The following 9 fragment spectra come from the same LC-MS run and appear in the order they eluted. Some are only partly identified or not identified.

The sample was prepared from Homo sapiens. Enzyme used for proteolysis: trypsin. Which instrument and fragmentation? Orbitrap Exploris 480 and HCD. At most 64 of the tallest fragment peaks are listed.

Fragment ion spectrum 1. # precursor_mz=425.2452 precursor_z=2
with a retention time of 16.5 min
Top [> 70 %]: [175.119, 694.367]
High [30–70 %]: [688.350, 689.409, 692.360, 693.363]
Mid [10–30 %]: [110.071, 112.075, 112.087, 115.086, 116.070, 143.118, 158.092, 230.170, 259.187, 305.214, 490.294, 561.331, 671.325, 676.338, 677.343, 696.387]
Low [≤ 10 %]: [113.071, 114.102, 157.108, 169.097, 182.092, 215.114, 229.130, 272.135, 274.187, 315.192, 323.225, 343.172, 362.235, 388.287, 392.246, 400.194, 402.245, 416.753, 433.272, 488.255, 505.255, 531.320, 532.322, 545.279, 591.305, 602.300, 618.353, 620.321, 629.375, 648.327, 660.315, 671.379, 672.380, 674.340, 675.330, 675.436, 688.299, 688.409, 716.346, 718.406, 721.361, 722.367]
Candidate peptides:
1) [TMTpro]-GAGAGGR [high, 85%]
Mods: a TMTpro tag on the N-terminus
Formula: C28[13C]7H61N11[15N]2O11
Observed mass: 848.476 Da
Order taken from the database: none
Peak assignments: 175.119 (y1), 488.255 (y6), 362.235 (b1), 433.272 (b2), 490.294 (b3), 561.331 (b4), 618.353 (b5), 157.108 (y1-H2O), 158.092 (y1-NH3), 215.114 (y2-NH3), 272.135 (y3-NH3), 343.172 (y4-NH3), 400.194 (y5-NH3), 112.087 (Imm-R-NH3), 305.214 (intact tag)

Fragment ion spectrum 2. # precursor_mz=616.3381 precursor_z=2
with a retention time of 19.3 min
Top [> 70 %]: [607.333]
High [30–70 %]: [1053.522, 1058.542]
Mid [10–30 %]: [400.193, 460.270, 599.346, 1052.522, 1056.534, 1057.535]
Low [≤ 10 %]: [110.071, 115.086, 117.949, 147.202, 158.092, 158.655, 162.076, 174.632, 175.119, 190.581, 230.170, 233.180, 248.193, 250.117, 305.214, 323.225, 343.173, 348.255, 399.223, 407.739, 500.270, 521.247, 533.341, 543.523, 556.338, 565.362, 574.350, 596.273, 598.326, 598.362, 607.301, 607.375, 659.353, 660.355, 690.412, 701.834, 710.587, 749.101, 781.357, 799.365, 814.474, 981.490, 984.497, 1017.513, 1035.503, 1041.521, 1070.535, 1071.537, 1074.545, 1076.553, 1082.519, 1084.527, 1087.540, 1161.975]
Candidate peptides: not identified
Observed mass: 1230.662 Da

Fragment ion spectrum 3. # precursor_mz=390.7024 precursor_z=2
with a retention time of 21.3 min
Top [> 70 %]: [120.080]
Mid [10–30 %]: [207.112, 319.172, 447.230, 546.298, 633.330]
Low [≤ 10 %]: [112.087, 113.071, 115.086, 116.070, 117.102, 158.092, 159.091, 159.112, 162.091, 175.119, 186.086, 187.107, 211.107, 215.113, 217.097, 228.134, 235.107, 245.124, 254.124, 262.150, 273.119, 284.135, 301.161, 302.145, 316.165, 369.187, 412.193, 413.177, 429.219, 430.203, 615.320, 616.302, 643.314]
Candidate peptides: none found
Observed mass: 779.390 Da

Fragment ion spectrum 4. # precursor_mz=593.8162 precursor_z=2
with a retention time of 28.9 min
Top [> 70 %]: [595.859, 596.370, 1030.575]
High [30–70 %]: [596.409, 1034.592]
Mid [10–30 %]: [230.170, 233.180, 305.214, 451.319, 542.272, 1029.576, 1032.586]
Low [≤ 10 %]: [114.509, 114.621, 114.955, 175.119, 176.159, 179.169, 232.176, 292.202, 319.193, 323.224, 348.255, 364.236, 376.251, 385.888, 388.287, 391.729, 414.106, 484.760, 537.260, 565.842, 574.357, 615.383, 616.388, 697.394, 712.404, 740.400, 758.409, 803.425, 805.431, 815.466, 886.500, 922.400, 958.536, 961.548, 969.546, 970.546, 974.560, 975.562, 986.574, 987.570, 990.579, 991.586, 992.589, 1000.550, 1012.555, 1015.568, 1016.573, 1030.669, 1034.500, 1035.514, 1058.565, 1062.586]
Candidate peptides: no reliable match
Observed mass: 1185.618 Da

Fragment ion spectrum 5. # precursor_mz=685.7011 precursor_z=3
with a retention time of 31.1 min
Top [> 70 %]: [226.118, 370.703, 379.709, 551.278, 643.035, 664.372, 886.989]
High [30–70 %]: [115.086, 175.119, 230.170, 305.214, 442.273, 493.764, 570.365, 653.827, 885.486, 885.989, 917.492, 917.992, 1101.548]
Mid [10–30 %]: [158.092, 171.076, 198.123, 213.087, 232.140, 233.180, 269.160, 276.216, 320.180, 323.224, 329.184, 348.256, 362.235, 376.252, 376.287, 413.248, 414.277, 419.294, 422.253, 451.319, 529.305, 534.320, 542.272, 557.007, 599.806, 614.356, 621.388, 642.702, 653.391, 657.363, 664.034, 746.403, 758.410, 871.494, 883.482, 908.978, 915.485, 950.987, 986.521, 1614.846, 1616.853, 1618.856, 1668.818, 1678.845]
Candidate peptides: no confident match
Observed mass: 2054.081 Da

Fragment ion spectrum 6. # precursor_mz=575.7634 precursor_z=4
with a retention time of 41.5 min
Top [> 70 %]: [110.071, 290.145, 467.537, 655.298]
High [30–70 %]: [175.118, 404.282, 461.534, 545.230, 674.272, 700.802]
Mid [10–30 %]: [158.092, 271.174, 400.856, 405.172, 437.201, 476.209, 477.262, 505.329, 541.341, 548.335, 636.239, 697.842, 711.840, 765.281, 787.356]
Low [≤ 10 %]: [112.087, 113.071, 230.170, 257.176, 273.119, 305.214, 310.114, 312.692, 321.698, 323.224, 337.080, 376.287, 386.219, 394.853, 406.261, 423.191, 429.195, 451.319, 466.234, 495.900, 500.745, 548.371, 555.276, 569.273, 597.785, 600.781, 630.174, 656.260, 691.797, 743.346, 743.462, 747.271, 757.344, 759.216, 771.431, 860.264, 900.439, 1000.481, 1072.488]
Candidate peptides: unassigned
Observed mass: 2299.024 Da

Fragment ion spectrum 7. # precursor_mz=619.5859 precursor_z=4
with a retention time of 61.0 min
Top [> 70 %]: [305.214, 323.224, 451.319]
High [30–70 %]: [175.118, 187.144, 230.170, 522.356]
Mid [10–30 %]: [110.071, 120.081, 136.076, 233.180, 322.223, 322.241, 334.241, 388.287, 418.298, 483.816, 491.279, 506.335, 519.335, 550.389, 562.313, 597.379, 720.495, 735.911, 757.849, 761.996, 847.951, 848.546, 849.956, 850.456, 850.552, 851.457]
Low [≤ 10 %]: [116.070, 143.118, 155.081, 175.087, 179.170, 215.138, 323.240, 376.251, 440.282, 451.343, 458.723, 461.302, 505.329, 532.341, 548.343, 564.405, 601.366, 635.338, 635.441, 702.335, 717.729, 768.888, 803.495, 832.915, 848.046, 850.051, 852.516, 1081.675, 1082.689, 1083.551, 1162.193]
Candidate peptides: no peptide assigned
Observed mass: 2474.314 Da

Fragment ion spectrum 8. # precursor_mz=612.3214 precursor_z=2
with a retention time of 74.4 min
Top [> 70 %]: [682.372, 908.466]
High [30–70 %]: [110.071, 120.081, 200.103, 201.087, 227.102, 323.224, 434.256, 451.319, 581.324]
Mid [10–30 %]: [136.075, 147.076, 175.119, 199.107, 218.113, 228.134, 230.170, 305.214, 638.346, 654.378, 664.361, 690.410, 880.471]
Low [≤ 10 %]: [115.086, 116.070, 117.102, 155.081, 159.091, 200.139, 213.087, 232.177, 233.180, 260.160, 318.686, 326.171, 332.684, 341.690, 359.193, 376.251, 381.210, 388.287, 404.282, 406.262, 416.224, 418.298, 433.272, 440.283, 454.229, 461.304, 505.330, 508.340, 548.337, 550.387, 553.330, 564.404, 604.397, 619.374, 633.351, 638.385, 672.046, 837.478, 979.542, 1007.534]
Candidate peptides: unassigned
Observed mass: 1222.628 Da

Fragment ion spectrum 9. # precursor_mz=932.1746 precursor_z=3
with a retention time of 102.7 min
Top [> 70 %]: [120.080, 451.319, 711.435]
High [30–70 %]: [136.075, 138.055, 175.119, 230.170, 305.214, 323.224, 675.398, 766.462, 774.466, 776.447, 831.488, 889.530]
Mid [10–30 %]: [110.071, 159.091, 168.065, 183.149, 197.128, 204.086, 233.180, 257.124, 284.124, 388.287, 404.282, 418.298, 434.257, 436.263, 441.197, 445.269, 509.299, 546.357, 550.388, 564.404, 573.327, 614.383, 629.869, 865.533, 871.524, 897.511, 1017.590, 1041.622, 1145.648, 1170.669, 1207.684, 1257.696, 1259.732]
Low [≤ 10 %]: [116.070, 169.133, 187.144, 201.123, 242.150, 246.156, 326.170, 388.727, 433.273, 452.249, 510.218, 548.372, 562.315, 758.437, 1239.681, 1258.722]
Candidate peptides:
1) [TMTpro]-EQIVGPLESPVEDSLWPYK[TMTpro] [very high, 99%]
Mods: a TMTpro tag on the N-terminus and a TMTpro tag on K19
Formula: C117[13C]14H202N24[15N]4O38
Observed mass: 2793.502 Da
Order taken from the database: P6-L7, P10-L15
Peak assignments: 451.319 (y1), 614.383 (y2), 711.435 (y3), 897.511 (y4), 434.257 (b1), 562.315 (b2), 675.398 (b3), 774.466 (b4), 831.488 (b5), 1041.622 (b7), 1170.669 (b8), 1257.696 (b9), 1239.681 (b9-H2O), 326.170 (int PVE), 441.197 (int PVED), 136.075 (Imm-Y), 159.091 (Imm-W), 305.214 (intact tag)